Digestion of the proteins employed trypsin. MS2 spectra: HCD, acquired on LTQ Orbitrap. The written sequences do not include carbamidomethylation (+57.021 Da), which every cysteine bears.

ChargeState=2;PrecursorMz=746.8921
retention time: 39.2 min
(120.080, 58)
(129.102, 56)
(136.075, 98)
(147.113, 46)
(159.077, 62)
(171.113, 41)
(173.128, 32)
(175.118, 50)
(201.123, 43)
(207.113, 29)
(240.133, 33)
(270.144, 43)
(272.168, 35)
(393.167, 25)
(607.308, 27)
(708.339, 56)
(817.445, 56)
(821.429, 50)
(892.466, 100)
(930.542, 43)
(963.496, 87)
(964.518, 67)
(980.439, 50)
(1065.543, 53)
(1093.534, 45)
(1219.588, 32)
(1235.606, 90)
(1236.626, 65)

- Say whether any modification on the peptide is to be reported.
  No modification to report.

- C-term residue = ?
  That is arginine (R).

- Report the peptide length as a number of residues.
  14 residues.

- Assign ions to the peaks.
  {"175.118": "y1", "272.168": "y2", "708.339": "y5", "821.429": "y6", "892.466": "y7", "963.496": "y8", "1235.606": "y11", "159.077": "b2", "240.133": "b3-H2O", "171.113": "internal-AV", "136.075": "Imm-Y"}

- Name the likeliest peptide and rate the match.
  SAVGNTAAICIYPR
Match confidence: 99%
Other possibilities: none in contention